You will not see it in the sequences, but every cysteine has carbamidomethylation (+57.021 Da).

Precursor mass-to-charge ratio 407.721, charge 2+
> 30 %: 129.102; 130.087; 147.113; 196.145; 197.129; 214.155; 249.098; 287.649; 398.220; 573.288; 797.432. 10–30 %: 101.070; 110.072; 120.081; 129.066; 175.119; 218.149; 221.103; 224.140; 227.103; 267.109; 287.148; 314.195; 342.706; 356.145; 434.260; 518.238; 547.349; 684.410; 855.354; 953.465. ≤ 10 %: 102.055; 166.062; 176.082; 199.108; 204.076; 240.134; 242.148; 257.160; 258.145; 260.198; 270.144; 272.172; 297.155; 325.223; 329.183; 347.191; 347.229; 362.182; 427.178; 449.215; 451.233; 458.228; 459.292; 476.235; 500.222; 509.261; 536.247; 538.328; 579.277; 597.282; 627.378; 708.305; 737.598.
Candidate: QLPEEAK
Probability: 0.90
Other possibilities: none found
Theoretical neutral mass: 813.4232 Da
Share of listed intensity explained: 40%
Order taken from the database: Q1-L2
Identified fragments: 129.10 y1-H2O, 573.29 y5, 147.11 y1, 130.09 y1-NH3, 214.16 a2, 356.15 internal PEE, 218.15 y2, 287.15 y5++, 224.14 b2-H2O, 101.07 a1, 329.18 y3-H2O, 476.24 y4, 597.28 b5, 458.23 y4-H2O, 242.15 b2, 347.19 y3, 102.06 imm(E), 579.28 b5-H2O

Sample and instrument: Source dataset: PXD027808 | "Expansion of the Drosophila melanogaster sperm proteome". Organism: Drosophila melanogaster. Experimental condition: strain: w1118; material: sperm from seminal vesicles; time: 7 days old; medium: cornmeal medium. Peptides were generated by digestion with trypsin. The mass spectrometer used for acquisition was Q Exactive.